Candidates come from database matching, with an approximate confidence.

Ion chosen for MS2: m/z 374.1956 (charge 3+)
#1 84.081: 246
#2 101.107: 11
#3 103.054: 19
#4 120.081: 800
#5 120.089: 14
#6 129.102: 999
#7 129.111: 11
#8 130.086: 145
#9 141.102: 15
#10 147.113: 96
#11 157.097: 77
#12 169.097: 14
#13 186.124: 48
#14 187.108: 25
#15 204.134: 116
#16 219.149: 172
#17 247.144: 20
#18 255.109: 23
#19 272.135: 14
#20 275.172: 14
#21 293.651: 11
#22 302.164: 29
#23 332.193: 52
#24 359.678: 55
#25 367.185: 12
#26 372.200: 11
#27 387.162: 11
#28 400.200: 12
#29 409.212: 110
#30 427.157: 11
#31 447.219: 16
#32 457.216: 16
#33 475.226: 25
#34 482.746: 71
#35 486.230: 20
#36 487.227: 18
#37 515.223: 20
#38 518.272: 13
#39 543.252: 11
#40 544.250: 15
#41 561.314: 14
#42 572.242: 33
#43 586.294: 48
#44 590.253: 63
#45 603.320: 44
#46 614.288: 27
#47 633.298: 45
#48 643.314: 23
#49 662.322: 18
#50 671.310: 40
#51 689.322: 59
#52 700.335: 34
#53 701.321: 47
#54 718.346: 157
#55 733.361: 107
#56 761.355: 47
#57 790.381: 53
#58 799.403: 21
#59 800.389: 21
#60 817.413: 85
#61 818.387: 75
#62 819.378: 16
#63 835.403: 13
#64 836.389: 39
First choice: GVFVDRDGAGK (firm, 99%)
Molecular formula: C48H77N15O16; Calculated monoisotopic mass: 1119.5673 Da; Error: -2.0 ppm; Matched intensity: 80%; Backbone bonds with an ion: 9 of 10; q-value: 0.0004; Measured neutral mass: 1119.565 Da; Cleavage: one end was not made by the enzyme; Residues whose order the peaks leave open: G1-V2
Identified fragments:
- K-17 immonium, 84.081
- K immonium, 101.107
- F immonium, 120.081
- a_2, 129.102
- y_1-17, 130.086
- y_1, 147.113
- b_2, 157.097
- y_2-18, 186.124
- y_2-17, 187.108
- y_2, 204.134
- int VF-28, 219.149
- int VF, 247.144
- int DR, 272.135
- y_3, 275.172
- y_6-17(2+), 293.651
- y_6(2+), 302.164
- y_4, 332.193
- y_7(2+), 359.678
- int DRD, 387.162
- y_8(2+), 409.212
- y_5, 447.219
- y_9(2+), 482.746
- int VDRD, 486.230
- int FVDR, 518.272
- y_6-17, 586.294
- y_6, 603.320
- y_7-18, 700.335
- y_7-17, 701.321
- y_7, 718.346
- y_8-18, 799.403
- y_8-17, 800.389
- y_8, 817.413

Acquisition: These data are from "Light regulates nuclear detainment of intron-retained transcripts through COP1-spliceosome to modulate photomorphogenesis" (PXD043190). Taxonomy: Arabidopsis thaliana. Experimental condition: genotype: DCS1 overexpression (YFP tag); treatment: immunoprecipitation bait DCS1 (YFP tag). The enzyme used for digestion was trypsin. MS instrument: Orbitrap Fusion | fragmentation: HCD.